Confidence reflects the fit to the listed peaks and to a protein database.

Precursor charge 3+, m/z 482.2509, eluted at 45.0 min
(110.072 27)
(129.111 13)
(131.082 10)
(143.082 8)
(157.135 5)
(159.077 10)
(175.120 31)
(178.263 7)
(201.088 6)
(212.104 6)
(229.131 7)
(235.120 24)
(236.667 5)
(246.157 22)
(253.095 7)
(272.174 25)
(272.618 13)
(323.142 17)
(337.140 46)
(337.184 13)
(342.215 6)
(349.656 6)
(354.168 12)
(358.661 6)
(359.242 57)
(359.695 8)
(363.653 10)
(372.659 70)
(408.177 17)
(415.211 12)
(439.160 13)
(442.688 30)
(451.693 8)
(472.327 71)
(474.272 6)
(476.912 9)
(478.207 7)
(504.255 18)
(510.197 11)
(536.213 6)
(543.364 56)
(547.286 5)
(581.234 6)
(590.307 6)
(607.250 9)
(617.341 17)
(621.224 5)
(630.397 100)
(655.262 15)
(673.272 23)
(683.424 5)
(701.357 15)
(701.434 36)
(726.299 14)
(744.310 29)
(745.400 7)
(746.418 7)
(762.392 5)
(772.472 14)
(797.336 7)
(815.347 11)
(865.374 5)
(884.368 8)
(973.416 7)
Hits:
  HPHDGEAASALIAR	0.99
Modified residues: none
Formula: C61H97N21O20
Error: +6.2 ppm
Bond coverage: 10 of 13
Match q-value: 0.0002
Assignments:
Imm-H: 110.072
int AS-CO: 131.082
int AA: 143.082
int AS: 159.077
y1: 175.120
int EA: 201.088
y2-NH3: 229.131
b2: 235.120
y4(2+): 236.667
y2: 246.157
int HD: 253.095
b5(2+): 272.618
b6(2+): 337.140
y3-NH3: 342.215
b3-H2O: 354.168
y3: 359.242
b7-H2O(2+): 363.653
b7(2+): 372.659
b8(2+): 408.177
int HDGE: 439.160
b9-H2O(2+): 442.688
b9(2+): 451.693
y4: 472.327
b10-H2O(2+): 478.207
int PHDGE: 536.213
y5: 543.364
int PHDGEA: 607.250
y6: 630.397
b6-H2O: 655.262
b6: 673.272
y7-H2O: 683.424
y7: 701.434
b7-H2O: 726.299
b7: 744.310
y8: 772.472
b8-H2O: 797.336
b8: 815.347
b9-H2O: 884.368
b10: 973.416

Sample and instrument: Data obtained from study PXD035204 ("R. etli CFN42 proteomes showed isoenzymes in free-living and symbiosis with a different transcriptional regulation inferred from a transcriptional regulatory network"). Material from Rhizobium etli CFN 42 was analysed. Recorded for this sample: strain: CFN42; material: bacteroids from root nodules; setting: symbiosis with Phaseolus vulgaris; time: 18 days post-inoculation. The proteins had been digested by trypsin. The instrument in this experiment was LTQ; ions were fragmented by HCD.